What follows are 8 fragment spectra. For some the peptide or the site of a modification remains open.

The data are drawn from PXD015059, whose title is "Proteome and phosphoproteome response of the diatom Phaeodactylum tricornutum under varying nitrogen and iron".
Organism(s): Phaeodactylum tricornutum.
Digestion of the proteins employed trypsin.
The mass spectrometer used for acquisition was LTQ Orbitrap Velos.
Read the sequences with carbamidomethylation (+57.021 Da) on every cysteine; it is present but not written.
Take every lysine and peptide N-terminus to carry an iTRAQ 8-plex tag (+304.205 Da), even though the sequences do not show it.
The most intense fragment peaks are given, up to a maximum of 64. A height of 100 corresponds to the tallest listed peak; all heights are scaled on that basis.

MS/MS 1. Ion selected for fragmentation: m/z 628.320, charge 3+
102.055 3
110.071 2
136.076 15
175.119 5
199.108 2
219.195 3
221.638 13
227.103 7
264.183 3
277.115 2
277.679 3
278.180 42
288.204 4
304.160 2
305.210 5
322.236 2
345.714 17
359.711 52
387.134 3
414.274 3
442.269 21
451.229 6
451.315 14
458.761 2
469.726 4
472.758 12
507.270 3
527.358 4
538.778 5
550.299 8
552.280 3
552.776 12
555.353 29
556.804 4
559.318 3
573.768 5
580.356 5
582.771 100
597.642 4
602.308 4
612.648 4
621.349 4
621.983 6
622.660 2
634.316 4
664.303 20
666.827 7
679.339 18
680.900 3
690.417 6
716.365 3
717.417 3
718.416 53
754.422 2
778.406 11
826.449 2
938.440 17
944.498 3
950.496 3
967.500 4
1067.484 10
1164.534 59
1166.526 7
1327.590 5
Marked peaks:
m/z 175.119: y1
m/z 304.160: y2
m/z 451.229: y3
m/z 550.299: y4
m/z 679.339: y5
m/z 778.406: y6
m/z 938.440: y7
m/z 469.726: y7 2+
m/z 1067.484: y8
m/z 1164.534: y9
m/z 582.771: y9 2+
m/z 1327.590: y10
m/z 664.303: y10 2+
m/z 442.269: b1
m/z 221.638: b1 2+
m/z 555.353: b2
m/z 278.180: b2 2+
m/z 718.416: b3
m/z 359.711: b3 2+
m/z 944.498: b5
m/z 472.758: b5 2+
m/z 552.776: b6 2+
m/z 602.308: b7 2+
m/z 666.827: b8 2+
m/z 716.365: b9 2+
m/z 573.768: y9-H2O 2+
m/z 414.274: a1
m/z 527.358: a2
m/z 690.417: a3
m/z 621.983: precursor-H2O 3+
m/z 199.108: internal-PE-CO
m/z 227.103: internal-PE
m/z 277.115: internal-FE
m/z 387.134: internal-PEC
m/z 102.055: immonium E
m/z 110.071: immonium H
m/z 136.076: immonium Y
m/z 305.210: tag ion
Proposed sequence: HLYPECVEVFER at M+1
How sure: 99%
Elemental formula: C78[13C]7H128N21[15N]O24S
Backbone bonds with an ion: 11 of 11

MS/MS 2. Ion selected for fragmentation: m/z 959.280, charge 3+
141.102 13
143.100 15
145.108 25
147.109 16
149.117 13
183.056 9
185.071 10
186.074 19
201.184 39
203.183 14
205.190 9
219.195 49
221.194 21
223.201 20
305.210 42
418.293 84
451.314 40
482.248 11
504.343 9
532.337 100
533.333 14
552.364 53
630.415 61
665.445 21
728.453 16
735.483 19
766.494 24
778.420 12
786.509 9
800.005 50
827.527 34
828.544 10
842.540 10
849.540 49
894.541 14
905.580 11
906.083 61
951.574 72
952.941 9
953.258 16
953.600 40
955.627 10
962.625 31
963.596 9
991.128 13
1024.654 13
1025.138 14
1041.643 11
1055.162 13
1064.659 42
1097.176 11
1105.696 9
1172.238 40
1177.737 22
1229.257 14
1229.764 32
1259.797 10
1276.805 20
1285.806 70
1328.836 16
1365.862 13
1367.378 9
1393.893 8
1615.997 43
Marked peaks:
m/z 451.314: y1
m/z 552.364: y2
m/z 665.445: y3
m/z 766.494: y4
m/z 894.541: y5
m/z 951.574: y6
m/z 1064.659: y7
m/z 1177.737: y8
m/z 1276.805: y9
m/z 1615.997: y12
m/z 1024.654: y13 2+
m/z 1172.238: y16 2+
m/z 1229.257: y17 2+
m/z 418.293: b1
m/z 532.337: b2
m/z 728.453: b4
m/z 827.527: b5
m/z 630.415: b6 2+
m/z 735.483: b8 2+
m/z 800.005: b9 2+
m/z 849.540: b10 2+
m/z 906.083: b11 2+
m/z 962.625: b12 2+
m/z 991.128: b13 2+
m/z 1055.162: b14 2+
m/z 1105.696: b15 2+
m/z 1259.797: y9-NH3
m/z 1097.176: b15-NH3 2+
m/z 504.343: a2
m/z 952.941: precursor-H2O 3+
m/z 953.258: precursor-NH3 3+
m/z 305.210: tag ion
m/z 953.600: precursor-NH3 3+ isotope
m/z 1229.764: y17 2+ isotope
Proposed sequence: LNPVVKPLEVLLGQTITK at M+1
How sure: 99%
Elemental formula: C112[13C]21H232N31[15N]3O34
Backbone bonds with an ion: 15 of 17

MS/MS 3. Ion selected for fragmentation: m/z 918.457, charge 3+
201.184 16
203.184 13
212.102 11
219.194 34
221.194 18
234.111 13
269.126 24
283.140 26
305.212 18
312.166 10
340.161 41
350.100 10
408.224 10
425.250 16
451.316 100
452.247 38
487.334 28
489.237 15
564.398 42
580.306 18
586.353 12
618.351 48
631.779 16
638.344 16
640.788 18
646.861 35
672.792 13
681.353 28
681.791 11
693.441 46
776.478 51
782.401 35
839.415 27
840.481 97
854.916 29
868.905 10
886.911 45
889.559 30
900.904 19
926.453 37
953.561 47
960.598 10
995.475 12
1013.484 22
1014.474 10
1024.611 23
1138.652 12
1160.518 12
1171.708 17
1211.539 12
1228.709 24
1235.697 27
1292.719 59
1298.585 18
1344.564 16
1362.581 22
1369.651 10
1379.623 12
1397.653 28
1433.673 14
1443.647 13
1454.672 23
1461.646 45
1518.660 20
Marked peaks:
m/z 451.316: y1
m/z 564.398: y2
m/z 693.441: y3
m/z 840.481: y4
m/z 953.561: y5
m/z 1024.611: y6
m/z 1138.652: y7
m/z 1235.697: y8
m/z 618.351: y8 2+
m/z 1292.719: y9
m/z 646.861: y9 2+
m/z 1160.518: b8
m/z 1362.581: b10
m/z 1461.646: b11
m/z 1518.660: b12
m/z 776.478: y4-CH4SO
m/z 889.559: y5-CH4SO
m/z 960.598: y6-CH4SO
m/z 586.353: y8-CH4SO 2+
m/z 1228.709: y9-CH4SO
m/z 638.344: y9-NH3 2+
m/z 1344.564: b10-H2O
m/z 1443.647: b11-H2O
m/z 212.102: internal-PN
m/z 269.126: internal-GPN
m/z 283.140: internal-PNA
m/z 340.161: internal-GPNA
m/z 305.212: tag ion
Proposed sequence: M(+31.99)QTTGSSMDSVGPNAIM(+15.99)ELK
How sure: 75%
Could also be: MQTTGSSM(+31.99)DSVGPNAIM(+15.99)ELK (confidence 10%)
Localization is not certain.

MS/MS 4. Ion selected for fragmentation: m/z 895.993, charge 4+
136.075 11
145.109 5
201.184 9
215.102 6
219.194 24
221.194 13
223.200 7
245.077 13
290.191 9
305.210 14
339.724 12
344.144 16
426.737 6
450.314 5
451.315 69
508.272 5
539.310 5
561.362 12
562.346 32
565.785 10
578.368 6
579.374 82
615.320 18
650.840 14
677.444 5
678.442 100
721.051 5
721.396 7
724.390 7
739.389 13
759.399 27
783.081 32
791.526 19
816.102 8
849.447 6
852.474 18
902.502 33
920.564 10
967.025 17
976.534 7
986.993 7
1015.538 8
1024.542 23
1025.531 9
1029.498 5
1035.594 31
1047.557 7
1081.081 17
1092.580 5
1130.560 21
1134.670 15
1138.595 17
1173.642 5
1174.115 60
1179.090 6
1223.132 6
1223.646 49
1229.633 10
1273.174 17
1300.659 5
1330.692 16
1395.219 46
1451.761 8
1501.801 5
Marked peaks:
m/z 451.315: y1
m/z 579.374: y2
m/z 290.191: y2 2+
m/z 678.442: y3
m/z 339.724: y3 2+
m/z 791.526: y4
m/z 920.564: y5
m/z 1035.594: y6
m/z 1134.670: y7
m/z 539.310: b2
m/z 739.389: b4
m/z 852.474: b5
m/z 1015.538: b6
m/z 1130.560: b7
m/z 1229.633: b8
m/z 1300.659: b9
m/z 902.502: b11 2+
m/z 967.025: b12 2+
m/z 1024.542: b13 2+
m/z 1081.081: b14 2+
m/z 1138.595: b15 2+
m/z 1174.115: b16 2+
m/z 1223.646: b17 2+
m/z 1273.174: b18 2+
m/z 1330.692: b19 2+
m/z 1395.219: b20 2+
m/z 1451.761: b21 2+
m/z 561.362: y2-H2O
m/z 562.346: y2-NH3
m/z 215.102: internal-DV
m/z 245.077: internal-ED
m/z 344.144: internal-DID
m/z 136.075: immonium Y
m/z 305.210: tag ion
Proposed sequence: YAAELYDVAAKEDIDAVVDEIVQK at M+1
How sure: 99%
Elemental formula: C140[13C]21H259N36[15N]3O51
Backbone bonds with an ion: 20 of 23

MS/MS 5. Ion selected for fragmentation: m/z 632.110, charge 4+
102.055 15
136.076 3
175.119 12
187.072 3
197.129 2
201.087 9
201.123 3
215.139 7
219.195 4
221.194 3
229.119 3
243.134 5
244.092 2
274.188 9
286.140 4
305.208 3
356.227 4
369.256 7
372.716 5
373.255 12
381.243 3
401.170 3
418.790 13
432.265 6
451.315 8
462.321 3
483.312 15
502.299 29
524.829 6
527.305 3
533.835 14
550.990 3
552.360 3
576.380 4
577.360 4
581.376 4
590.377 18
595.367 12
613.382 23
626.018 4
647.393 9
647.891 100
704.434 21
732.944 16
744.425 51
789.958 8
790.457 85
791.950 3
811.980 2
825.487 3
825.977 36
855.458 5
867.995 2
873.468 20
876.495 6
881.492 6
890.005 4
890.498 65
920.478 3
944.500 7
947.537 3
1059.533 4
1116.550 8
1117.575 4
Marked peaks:
m/z 175.119: y1
m/z 274.188: y2
m/z 373.255: y3
m/z 502.299: y4
m/z 744.425: y6
m/z 372.716: y6 2+
m/z 873.468: y7
m/z 944.500: y8
m/z 1059.533: y9
m/z 1116.550: y10
m/z 369.256: b1 2+
m/z 418.790: b2 2+
m/z 483.312: b3 2+
m/z 533.835: b4 2+
m/z 590.377: b5 2+
m/z 647.891: b6 2+
m/z 704.434: b7 2+
m/z 732.944: b8 2+
m/z 790.457: b9 2+
m/z 825.977: b10 2+
m/z 890.498: b11 2+
m/z 356.227: y3-NH3
m/z 855.458: y7-H2O
m/z 524.829: b4-H2O 2+
m/z 581.376: b5-H2O 2+
m/z 881.492: b11-H2O 2+
m/z 187.072: internal-DA
m/z 197.129: internal-TI-H2O
m/z 201.087: internal-AE
m/z 201.123: internal-VE-CO
m/z 215.139: internal-TI
m/z 229.119: internal-VE
m/z 243.134: internal-EI
m/z 244.092: internal-GDA
m/z 286.140: internal-DIG
m/z 102.055: immonium E
Proposed sequence: KVETIDIGDAEIEEVVR at M+2
How sure: 99%
Elemental formula: C96[13C]14H187N27[15N]2O37
Backbone bonds with an ion: 15 of 16

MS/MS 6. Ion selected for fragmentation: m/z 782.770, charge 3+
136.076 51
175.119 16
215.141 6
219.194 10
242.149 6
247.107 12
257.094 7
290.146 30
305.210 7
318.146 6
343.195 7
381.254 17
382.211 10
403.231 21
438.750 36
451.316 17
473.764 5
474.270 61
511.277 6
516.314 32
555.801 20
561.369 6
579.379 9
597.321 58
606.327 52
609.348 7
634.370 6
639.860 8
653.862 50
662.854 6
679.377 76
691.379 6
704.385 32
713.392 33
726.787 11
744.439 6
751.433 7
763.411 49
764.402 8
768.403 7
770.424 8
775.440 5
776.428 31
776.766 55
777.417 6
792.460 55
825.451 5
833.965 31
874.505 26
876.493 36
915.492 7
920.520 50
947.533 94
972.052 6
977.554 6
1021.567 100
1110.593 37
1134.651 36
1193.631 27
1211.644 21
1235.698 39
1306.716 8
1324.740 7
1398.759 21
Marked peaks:
m/z 175.119: y1
m/z 290.146: y2
m/z 403.231: y3
m/z 516.314: y4
m/z 679.377: y5
m/z 792.460: y6
m/z 920.520: y7
m/z 1021.567: y8
m/z 1134.651: y9
m/z 1235.698: y10
m/z 1398.759: y11
m/z 634.370: b3
m/z 763.411: b4
m/z 876.493: b5
m/z 947.533: b6
m/z 1110.593: b7
m/z 1211.644: b8
m/z 1324.740: b9
m/z 775.440: y6-NH3
m/z 609.348: y10-H2O 2+
m/z 1193.631: b8-H2O
m/z 1306.716: b9-H2O
m/z 776.428: precursor-H2O 3+
m/z 776.766: precursor-NH3 3+
m/z 215.141: internal-TL
m/z 242.149: internal-QL
m/z 343.195: internal-LTQ
m/z 136.076: immonium Y
m/z 305.210: tag ion
Proposed sequence: DTLELAYTLTQLYLIDR at M+1
How sure: 99%
Elemental formula: C100[13C]7H173N24[15N]O33
Backbone bonds with an ion: 14 of 16

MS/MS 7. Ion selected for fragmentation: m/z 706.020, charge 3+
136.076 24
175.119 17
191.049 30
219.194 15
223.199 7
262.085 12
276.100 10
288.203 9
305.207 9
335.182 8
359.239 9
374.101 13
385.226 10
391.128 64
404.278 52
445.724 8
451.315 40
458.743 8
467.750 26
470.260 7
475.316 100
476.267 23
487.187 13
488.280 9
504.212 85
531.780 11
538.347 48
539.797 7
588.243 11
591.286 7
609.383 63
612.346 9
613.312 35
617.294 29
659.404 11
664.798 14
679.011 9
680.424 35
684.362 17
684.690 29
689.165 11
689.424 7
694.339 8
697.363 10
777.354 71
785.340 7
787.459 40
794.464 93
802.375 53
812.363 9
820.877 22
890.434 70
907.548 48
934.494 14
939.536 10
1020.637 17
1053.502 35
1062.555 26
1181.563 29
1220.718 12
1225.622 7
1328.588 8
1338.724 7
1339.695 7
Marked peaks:
m/z 175.119: y1
m/z 288.203: y2
m/z 359.239: y3
m/z 488.280: y4
m/z 777.354: y6
m/z 890.434: y7
m/z 445.724: y7 2+
m/z 1053.502: y8
m/z 1181.563: y9
m/z 591.286: y9 2+
m/z 1328.588: y10
m/z 664.798: y10 2+
m/z 820.877: y13 2+
m/z 404.278: b1
m/z 475.316: b2
m/z 659.404: b4
m/z 787.459: b5
m/z 934.494: b6
m/z 1062.555: b7
m/z 1225.622: b8
m/z 1338.724: b9
m/z 812.363: y13-NH3 2+
m/z 588.243: internal-PSQM(+15.99)Q
m/z 136.076: immonium Y
Proposed sequence: VAPSQM(+15.99)QYLCEEAIR at M+1
How sure: 99%
Elemental formula: C83[13C]7H147N24[15N]O29S2
Backbone bonds with an ion: 12 of 14

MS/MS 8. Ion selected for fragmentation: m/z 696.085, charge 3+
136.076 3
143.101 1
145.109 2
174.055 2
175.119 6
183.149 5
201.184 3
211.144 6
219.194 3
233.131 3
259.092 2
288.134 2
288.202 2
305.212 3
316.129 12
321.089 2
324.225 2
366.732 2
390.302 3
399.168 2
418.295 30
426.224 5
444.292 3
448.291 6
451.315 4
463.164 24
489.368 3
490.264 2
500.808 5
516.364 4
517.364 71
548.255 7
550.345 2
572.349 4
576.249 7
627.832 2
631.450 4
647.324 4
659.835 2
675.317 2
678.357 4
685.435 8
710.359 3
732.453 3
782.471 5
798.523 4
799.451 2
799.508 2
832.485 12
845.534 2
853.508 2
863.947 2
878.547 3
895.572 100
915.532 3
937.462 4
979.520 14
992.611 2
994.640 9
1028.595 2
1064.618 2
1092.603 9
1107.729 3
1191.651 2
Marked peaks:
m/z 175.119: y1
m/z 288.202: y2
m/z 444.292: y4
m/z 572.349: y5
m/z 685.435: y6
m/z 798.523: y7
m/z 895.572: y8
m/z 448.291: y8 2+
m/z 994.640: y9
m/z 1107.729: y10
m/z 418.295: b1
m/z 517.364: b2
m/z 832.485: b4
m/z 979.520: b5
m/z 1092.603: b6
m/z 878.547: y8-NH3
m/z 390.302: a1
m/z 489.368: a2
m/z 183.149: internal-PL-CO
m/z 211.144: internal-PL
m/z 288.134: internal-PW(+31.99)-CO
m/z 316.129: internal-PW(+31.99)
m/z 324.225: internal-PLI
m/z 463.164: internal-PW(+31.99)M(+15.99)
m/z 576.249: internal-PW(+31.99)M(+15.99)I
m/z 675.317: internal-PW(+31.99)M(+15.99)IV
m/z 305.212: tag ion
Proposed sequence: IVPW(+31.99)M(+15.99)IVPLIQGVLR
How sure: 90%
Elemental formula: C91[13C]7H164N23[15N]O23S
Backbone bonds with an ion: 12 of 14